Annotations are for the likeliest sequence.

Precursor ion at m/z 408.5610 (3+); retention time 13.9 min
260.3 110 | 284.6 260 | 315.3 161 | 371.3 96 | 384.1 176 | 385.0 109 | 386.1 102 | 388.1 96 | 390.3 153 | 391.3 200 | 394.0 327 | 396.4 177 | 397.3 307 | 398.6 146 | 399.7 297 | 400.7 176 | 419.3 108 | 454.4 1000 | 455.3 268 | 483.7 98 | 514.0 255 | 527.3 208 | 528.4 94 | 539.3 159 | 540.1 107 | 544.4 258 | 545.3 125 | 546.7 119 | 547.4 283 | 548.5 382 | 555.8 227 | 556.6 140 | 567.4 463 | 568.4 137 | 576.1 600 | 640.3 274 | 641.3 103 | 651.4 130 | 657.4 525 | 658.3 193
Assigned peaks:
260.3,y2
397.3,y3
454.4,y4
567.4,y5
548.5,y10^2
544.4,b5
657.4,b6
284.6,y5^2 or y8^3
455.3,y4 M+1
545.3,b5 M+1
568.4,y5 M+1
658.3,b6 M+1
Ranking:
- KEDGNILGHKL: 99%
Modifications: none | Chemical formula: C53H90N16O17 | Explained intensity: 44% | Backbone bonds with an ion: 6 of 10 | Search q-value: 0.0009 | From protein: Green fluorescent protein (GFP, P42212) | Protein positions: 131-141 | Taxon: Aequorea victoria | Order not fixed by the main ion series: E2-N5, K10-L11

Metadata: Sample: Homo sapiens. Recorded for this sample: strain: MCF-10A; material: cells, GFP-CELF1 immunoprecipitate gel band; genotype: overexpression of GFP-tagged wild-type CELF1; extract: chymotrypsin digest. Enzyme: chymotrypsin. Fragment spectra were generated by CID and measured on Orbitrap Fusion Lumos. MS2 resolution: low (0.5 m/z tolerance).